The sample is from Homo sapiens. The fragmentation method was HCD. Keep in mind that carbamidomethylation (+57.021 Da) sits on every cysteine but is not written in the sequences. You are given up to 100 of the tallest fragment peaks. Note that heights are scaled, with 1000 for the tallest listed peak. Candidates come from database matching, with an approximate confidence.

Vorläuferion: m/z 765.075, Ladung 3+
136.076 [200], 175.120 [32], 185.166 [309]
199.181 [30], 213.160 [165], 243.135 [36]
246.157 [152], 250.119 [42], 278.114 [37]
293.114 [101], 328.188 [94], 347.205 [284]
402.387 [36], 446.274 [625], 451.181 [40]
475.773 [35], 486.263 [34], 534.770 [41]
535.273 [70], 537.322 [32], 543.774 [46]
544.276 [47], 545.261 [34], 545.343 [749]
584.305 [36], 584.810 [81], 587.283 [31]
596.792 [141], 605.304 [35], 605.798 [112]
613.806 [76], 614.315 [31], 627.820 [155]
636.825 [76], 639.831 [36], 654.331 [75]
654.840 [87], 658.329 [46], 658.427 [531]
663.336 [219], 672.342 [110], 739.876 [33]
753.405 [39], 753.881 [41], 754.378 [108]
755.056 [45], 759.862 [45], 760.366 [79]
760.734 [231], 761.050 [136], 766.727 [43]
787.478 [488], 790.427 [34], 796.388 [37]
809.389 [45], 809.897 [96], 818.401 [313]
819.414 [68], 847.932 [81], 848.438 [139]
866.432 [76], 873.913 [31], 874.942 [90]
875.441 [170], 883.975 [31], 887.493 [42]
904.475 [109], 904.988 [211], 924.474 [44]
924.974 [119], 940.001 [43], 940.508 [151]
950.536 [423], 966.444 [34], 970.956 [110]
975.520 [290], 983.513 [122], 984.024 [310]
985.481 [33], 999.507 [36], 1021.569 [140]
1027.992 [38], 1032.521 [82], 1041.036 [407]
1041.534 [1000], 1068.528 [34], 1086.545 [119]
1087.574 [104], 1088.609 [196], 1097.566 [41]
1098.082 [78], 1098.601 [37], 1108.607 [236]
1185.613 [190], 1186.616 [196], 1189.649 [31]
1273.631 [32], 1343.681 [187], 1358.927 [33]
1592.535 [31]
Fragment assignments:
175.12,y1 +R
246.16,y2 +A
347.21,y3 +T
446.27,y4 +V
545.34,y5 +V
658.43,y6 +L
787.48,y7 +E
950.54,y8 +Y
475.77,y8^2
1021.57,y9 +A
1108.61,y10 +S
790.43,y14^2
847.93,y15^2 +D
904.48,y16^2 +L
940.00,y17^2 +A
983.51,y18^2 +S
1041.04,y19^2 +D
1097.57,y20^2 +L
213.16,b2 +VL
328.19,b3 +D
486.26,b5 +SA
999.51,b9
1086.55,b10 +S
543.77,b10^2
1185.61,b11 +V
636.83,b12^2 +S
1343.68,b13 +A
672.34,b13^2
753.88,b14^2 +Y
818.40,b15^2 +E
874.94,b16^2 +L
924.47,b17^2 +V
1189.65,y11-18
1032.52,y19-17^2
1068.53,b10-18
534.77,b10-18^2
584.31,b11-18^2
627.82,b12-18^2
663.34,b13-18^2
809.39,b15-18^2
809.90,b15-17^2
866.43,b16-17^2
185.17,a2
243.14,EL internal
293.11,YE internal
451.18,SAYE internal
136.08,Y immonium
544.28,b10^2 isotope
848.44,y15^2 isotope
875.44,b16^2 isotope
1041.53,y19^2 isotope
1186.62,b11 isotope
Candidate: VLDSALDRESVSAYELVVTAR, confident
Chemical formula: C99H165N27O35; Neutral mass: 2292.203 Da; Order not fixed by the main ion series: R8-E9